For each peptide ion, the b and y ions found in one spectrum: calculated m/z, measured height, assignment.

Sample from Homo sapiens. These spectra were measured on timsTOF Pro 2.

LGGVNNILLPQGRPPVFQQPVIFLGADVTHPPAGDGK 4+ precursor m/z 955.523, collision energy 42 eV
MZ 447.220; rel 1.000; ion y5+ | MZ 666.891; rel 0.984; ion b13++ | MZ 1093.527; rel 0.977; ion y11+
MZ 894.541; rel 0.968; ion b9+ | MZ 879.432; rel 0.842; ion y9+ | MZ 641.325; rel 0.811; ion y7+
MZ 489.754; rel 0.779; ion y10++ | MZ 668.373; rel 0.732; ion b7+ | MZ 781.457; rel 0.662; ion b8+
MZ 1113.131; rel 0.638; ion b21++ | MZ 547.267; rel 0.630; ion y11++ | MZ 741.373; rel 0.630; ion y15++
MZ 1221.586; rel 0.622; ion y13+ | MZ 667.839; rel 0.614; ion y14++ | MZ 327.203; rel 0.606; ion b4+
MZ 895.975; rel 0.575; ion y18++ | MZ 582.786; rel 0.543; ion y12++ | MZ 778.384; rel 0.520; ion y8+
MZ 441.246; rel 0.488; ion b5+ | MZ 1244.155; rel 0.488; ion y24++ | MZ 440.220; rel 0.449; ion y9++
MZ 1334.670; rel 0.425; ion y14+ | MZ 978.500; rel 0.409; ion y10+ | MZ 1164.564; rel 0.409; ion y12+
MZ 555.289; rel 0.402; ion b6+ | MZ 1097.568; rel 0.402; ion y21++ | MZ 544.273; rel 0.386; ion y6+
MZ 813.478; rel 0.378; ion b16++ | MZ 1015.071; rel 0.362; ion b19++ | MZ 1481.738; rel 0.346; ion y15+
MZ 1176.674; rel 0.228; ion b12+ | MZ 1169.673; rel 0.142; ion b22++ | MZ 611.297; rel 0.071; ion y13++
MZ 715.417; rel 0.071; ion b14++ | MZ 1243.208; rel 0.071; ion b23++ | MZ 1594.822; rel 0.071; ion y16+

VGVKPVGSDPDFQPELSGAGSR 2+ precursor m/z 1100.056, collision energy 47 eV
MZ 1360.649; rel 1.000; ion y13+ | MZ 873.442; rel 0.803; ion y9+ | MZ 637.403; rel 0.632; ion b7+
MZ 384.261; rel 0.624; ion b4+ | MZ 839.462; rel 0.530; ion b9+ | MZ 580.382; rel 0.256; ion b6+
MZ 1051.542; rel 0.077; ion b11+

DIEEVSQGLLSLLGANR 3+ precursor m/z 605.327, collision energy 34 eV
MZ 730.421; rel 1.000; ion y7+ | MZ 643.389; rel 0.767; ion y6+ | MZ 530.305; rel 0.729; ion y5+
MZ 417.220; rel 0.664; ion y4+ | MZ 358.161; rel 0.660; ion b3+ | MZ 487.203; rel 0.569; ion b4+
MZ 614.854; rel 0.457; ion y12++ | MZ 360.199; rel 0.444; ion y3+ | MZ 843.505; rel 0.422; ion y8+
MZ 586.272; rel 0.349; ion b5+ | MZ 971.468; rel 0.332; ion b9+ | MZ 858.384; rel 0.328; ion b8+
MZ 1013.610; rel 0.302; ion y10+ | MZ 289.162; rel 0.289; ion y2+ | MZ 673.304; rel 0.233; ion b6+
MZ 956.589; rel 0.190; ion y9+ | MZ 801.362; rel 0.099; ion b7+ | MZ 1141.669; rel 0.082; ion y11+
MZ 1228.701; rel 0.039; ion y12+

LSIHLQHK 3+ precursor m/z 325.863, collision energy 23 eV
MZ 331.690; rel 1.000; ion y5++ | MZ 525.314; rel 0.894; ion y4+ | MZ 431.748; rel 0.681; ion y7++
MZ 388.232; rel 0.631; ion y6++ | MZ 451.266; rel 0.603; ion b4+ | MZ 284.172; rel 0.596; ion y2+
MZ 412.230; rel 0.525; ion y3+ | MZ 415.238; rel 0.468; ion b7++ | MZ 662.373; rel 0.397; ion y5+